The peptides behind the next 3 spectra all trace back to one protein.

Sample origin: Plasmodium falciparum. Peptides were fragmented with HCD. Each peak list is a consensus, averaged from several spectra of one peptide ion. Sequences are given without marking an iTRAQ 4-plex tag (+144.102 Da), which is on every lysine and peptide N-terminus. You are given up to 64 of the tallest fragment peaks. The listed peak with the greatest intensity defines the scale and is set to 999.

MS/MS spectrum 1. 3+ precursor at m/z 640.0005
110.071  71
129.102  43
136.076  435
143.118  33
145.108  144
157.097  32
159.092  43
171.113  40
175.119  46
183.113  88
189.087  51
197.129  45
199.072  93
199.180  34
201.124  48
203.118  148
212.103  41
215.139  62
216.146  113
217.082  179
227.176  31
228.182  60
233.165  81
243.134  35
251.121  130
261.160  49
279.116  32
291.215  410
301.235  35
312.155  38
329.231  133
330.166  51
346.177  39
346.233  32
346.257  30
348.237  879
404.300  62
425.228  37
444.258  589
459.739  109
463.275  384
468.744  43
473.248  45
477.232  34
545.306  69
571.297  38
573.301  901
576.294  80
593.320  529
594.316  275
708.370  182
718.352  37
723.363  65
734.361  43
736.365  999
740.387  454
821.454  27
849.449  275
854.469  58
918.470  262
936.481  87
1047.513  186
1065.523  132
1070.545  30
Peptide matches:
1) AIDEYISEIFMNGK, 0.99
Matched peaks:
736.365 → b5
573.301 → b4
348.237 → y2
444.258 → b3
593.320 → y4
740.387 → y5
136.076 → immonium Y
291.215 → y1
594.316 → y4+i
849.449 → b6
918.470 → b7-H2O
1047.513 → b8-H2O
708.370 → a5
217.082 → SE internal
145.108 → cleaved tag
329.231 → b2
1065.523 → b8
251.121 → FM-CO internal
216.146 → b1
199.072 → SE-H2O internal
183.113 → IS-H2O internal
936.481 → b7
233.165 → IF-CO internal
576.294 → y4-NH3
545.306 → a4
723.363 → y5-NH3
215.139 → EI-CO internal
330.166 → ISE internal
189.087 → SE-CO internal
261.160 → IF internal
201.124 → IS internal
312.155 → ISE-H2O internal
718.352 → b5-H2O
243.134 → EI internal
301.235 → a2
477.232 → SEIF internal
279.116 → FM internal
821.454 → a6

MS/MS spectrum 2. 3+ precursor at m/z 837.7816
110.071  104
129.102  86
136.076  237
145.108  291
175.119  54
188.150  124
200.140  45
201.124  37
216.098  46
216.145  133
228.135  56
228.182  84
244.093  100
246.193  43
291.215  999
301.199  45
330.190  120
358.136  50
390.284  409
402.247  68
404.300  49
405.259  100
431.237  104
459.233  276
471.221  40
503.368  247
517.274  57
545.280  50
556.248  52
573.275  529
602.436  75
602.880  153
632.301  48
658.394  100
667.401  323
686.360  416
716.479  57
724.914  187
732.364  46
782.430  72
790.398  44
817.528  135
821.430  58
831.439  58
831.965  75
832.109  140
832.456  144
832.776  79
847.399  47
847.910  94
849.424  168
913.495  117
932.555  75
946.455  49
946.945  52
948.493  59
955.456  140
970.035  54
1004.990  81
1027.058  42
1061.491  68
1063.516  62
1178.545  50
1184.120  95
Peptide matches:
1) ANENLYVDDEKDTNVLVK, 0.99
Matched peaks:
291.215 → y1
573.275 → b4
686.360 → b5
390.284 → y2
667.401 → y9^2
145.108 → cleaved tag
459.233 → b3
503.368 → y3
136.076 → immonium Y
724.914 → y10^2
849.424 → b6
602.880 → y8^2
832.456 → parent-NH3^3+i
832.109 → parent-NH3^3
955.456 → b14^2
817.528 → y6
216.145 → b1
188.150 → a1
330.190 → b2
913.495 → y13^2
431.237 → a3
244.093 → NE internal
658.394 → y9-H2O^2
847.910 → b12^2
1004.990 → b15^2
832.776 → parent-NH3^3+2i
602.436 → y4
831.965 → y12^2
932.555 → y7
782.430 → y11^2
402.247 → EK internal
1063.516 → b8
948.493 → b7
821.430 → a6
517.274 → DEK internal
716.479 → y5
228.135 → NL internal
970.035 → y14^2
556.248 → b4-NH3
946.945 → b14-NH3^2
1178.545 → b9
545.280 → a4
358.136 → NEN internal
946.455 → b14-H2O^2
632.301 → DDEK internal
216.098 → TN internal
200.140 → NL-CO internal
790.398 → b11^2
1027.058 → y15^2
471.221 → NENL internal

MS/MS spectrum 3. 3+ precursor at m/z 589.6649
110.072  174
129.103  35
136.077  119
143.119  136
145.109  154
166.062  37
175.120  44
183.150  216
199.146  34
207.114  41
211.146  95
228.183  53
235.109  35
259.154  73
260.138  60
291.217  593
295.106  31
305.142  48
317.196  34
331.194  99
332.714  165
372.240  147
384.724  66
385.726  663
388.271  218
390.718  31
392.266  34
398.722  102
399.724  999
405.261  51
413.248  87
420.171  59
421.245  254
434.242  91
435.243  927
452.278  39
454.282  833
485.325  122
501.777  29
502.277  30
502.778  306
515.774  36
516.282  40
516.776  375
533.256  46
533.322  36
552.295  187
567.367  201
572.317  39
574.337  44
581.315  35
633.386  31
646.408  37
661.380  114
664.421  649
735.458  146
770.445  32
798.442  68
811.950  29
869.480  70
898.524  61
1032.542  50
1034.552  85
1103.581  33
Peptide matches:
1) DKEHAYAPIYK, 0.99
Matched peaks:
399.724 → b4^2
435.243 → b5^2
454.282 → y2
664.421 → y4
291.217 → y1
516.776 → b6^2
183.150 → PI-CO internal
567.367 → y3
552.295 → b7^2
110.072 → immonium H
332.714 → y4^2
145.109 → cleaved tag
735.458 → y5
136.077 → immonium Y
661.380 → b3
331.194 → b3^2
211.146 → PI internal
869.480 → b5
798.442 → b4
898.524 → y6
260.138 → b1
1032.542 → b6
207.114 → AY-CO internal
646.408 → y4-H2O
235.109 → AY internal
1103.581 → b7
770.445 → a4
633.386 → a3
390.718 → b4-H2O^2

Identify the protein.
Inositol-3-phosphate synthase 1 (INO1, Q8I3Y8).

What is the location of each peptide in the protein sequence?
DKEHAYAPIYK (137-147), ANENLYVDDEKDTNVLVK (390-407), AIDEYISEIFMNGK (461-474).

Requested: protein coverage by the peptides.
7% of the sequence (43 out of 604 residues).